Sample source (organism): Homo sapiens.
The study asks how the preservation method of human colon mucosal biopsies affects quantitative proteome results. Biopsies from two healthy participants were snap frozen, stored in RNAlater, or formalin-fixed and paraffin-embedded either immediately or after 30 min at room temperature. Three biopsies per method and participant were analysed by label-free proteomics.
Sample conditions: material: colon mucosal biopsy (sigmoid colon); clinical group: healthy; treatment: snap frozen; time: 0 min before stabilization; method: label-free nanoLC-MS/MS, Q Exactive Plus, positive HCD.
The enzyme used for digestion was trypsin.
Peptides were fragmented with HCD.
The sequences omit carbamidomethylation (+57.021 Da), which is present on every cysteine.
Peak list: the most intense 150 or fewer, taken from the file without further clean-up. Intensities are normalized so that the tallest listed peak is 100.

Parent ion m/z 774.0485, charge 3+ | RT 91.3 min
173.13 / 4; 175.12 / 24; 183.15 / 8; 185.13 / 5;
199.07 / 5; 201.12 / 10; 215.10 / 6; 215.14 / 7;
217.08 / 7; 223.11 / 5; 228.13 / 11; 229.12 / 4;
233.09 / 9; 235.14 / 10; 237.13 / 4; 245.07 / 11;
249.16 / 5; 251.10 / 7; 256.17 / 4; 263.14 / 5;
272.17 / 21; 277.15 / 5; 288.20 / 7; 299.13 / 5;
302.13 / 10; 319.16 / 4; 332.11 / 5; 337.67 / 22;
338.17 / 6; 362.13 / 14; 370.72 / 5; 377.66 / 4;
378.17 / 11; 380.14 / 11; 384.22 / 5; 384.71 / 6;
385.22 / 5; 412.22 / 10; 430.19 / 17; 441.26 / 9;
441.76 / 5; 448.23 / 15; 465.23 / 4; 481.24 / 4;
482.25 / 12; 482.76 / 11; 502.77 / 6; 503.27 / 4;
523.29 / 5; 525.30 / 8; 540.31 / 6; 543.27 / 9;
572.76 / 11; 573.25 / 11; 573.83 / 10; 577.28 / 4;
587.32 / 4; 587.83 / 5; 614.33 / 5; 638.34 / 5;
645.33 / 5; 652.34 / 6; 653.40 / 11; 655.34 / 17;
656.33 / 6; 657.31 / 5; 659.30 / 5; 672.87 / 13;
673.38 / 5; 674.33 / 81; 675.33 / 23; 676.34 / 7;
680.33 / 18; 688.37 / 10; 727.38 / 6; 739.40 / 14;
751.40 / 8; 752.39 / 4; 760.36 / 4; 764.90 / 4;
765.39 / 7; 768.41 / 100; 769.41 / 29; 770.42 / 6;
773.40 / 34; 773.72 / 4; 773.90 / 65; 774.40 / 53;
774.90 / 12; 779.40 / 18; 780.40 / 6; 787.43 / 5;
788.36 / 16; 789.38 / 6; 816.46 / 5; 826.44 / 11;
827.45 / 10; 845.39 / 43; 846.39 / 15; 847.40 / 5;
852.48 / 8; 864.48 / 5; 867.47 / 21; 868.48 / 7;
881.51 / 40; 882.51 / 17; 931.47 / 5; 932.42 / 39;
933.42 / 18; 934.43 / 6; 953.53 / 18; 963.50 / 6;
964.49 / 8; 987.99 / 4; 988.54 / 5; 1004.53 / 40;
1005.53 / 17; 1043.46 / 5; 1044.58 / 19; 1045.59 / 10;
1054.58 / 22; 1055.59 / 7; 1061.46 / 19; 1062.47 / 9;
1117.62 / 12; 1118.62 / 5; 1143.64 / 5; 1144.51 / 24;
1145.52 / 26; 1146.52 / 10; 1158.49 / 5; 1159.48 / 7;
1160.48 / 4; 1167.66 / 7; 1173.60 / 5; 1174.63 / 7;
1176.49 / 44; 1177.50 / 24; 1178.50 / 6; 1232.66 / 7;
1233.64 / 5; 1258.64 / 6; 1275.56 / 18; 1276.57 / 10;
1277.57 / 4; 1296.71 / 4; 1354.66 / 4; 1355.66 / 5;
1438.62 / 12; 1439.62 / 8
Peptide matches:
1) DLKPSNILYVDESGNPECLR as its M+1 isotope	90%
Modified residues: only the fixed ones
Elemental formula: C99H159N27O35S
Theoretical neutral mass: 2318.1213 Da
Matched intensity: 36%
Bonds covered: 14 of 19
From protein: Ribosomal protein S6 kinase alpha-1 (RPS6KA1, Q15418)
Observed mass: 2319.124 Da (M+1 peak)
Order taken from the database: D1-L2, K3-N6, G14-N15
Marked peaks:
- y(1), 175.12
- a(2), 201.12
- b(2), 229.12
- y(2), 288.20
- int(PSN), 299.13
- int(DES), 332.11
- y(5)++, 337.67
- y(5)++ isotope, 338.17
- int(YVD), 378.17
- b(7)++, 384.71
- b(7)++ isotope, 385.22
- int(PSNI), 412.22
- b(8)++, 441.26
- b(8)++ isotope, 441.76
- y(3), 448.23
- b(5)-H2O, 523.29
- int(PSNIL), 525.30
- y(4), 577.28
- b(6), 655.34
- y(5), 674.33
- y(5) isotope, 675.33
- int(PSNILY), 688.37
- y(7), 845.39
- y(7) isotope, 846.39
- y(7) 2nd isotope, 847.40
- b(8)-NH3, 864.48
- b(8), 881.51
- b(8) isotope, 882.51
- y(8), 932.42
- y(8) isotope, 933.42
- y(8) 2nd isotope, 934.43
- y(9)-H2O, 1043.46
- y(9), 1061.46
- y(9) isotope, 1062.47
- b(10), 1143.64
- y(10)-H2O, 1158.49
- y(10)-NH3, 1159.48
- y(10)-NH3 isotope, 1160.48
- y(10), 1176.49
- y(10) isotope, 1177.50
- y(10) 2nd isotope, 1178.50
- y(11), 1275.56
- y(11) isotope, 1276.57
- y(11) 2nd isotope, 1277.57
- y(12), 1438.62
- y(12) isotope, 1439.62